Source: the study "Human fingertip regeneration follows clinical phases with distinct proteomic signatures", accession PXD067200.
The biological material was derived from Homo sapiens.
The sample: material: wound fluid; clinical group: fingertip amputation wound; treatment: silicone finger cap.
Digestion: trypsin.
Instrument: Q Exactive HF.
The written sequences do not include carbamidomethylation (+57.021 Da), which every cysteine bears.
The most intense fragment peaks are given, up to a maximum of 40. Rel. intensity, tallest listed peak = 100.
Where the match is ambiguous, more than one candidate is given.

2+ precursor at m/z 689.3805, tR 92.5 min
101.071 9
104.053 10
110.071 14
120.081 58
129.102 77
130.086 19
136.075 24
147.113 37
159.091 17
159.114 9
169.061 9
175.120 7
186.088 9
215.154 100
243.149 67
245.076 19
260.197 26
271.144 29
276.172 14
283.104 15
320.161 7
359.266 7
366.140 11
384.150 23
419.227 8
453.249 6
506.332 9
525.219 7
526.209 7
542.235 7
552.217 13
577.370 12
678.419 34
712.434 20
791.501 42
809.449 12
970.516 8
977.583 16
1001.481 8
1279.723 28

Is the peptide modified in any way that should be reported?
No, none to report.

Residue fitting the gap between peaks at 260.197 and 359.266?
A residue mass of 99.068, that of valine (V), matches the observed gap of 99.069.

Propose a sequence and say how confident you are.
QGNTWLTAFVLK - 99%

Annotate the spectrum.
101.071 [a1], 120.081 [imm. F], 129.102 [y1-H2O], 130.086 [y1-NH3], 147.113 [y1], 159.091 [imm. W], 169.061 [b2-NH3], 186.088 [b2], 260.197 [y2], 283.104 [b3-NH3], 320.161 [int TAF], 359.266 [y3], 384.150 [b4-NH3], 419.227 [int TAFV], 506.332 [y4], 577.370 [y5], 678.419 [y6], 791.501 [y7], 977.583 [y8], 1001.481 [b9-H2O]

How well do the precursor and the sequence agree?
Using the theoretical m/z of 689.3799, one obtains an error of +0.9 ppm.

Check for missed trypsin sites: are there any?
It has none.

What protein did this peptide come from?
Pregnancy zone protein (PZP, P20742), residues 1042 to 1053; number of other genes with the same peptide: 1.

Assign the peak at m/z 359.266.
Peak m/z 359.266 -> y3: the last 3 residues (VLK), charge 1+.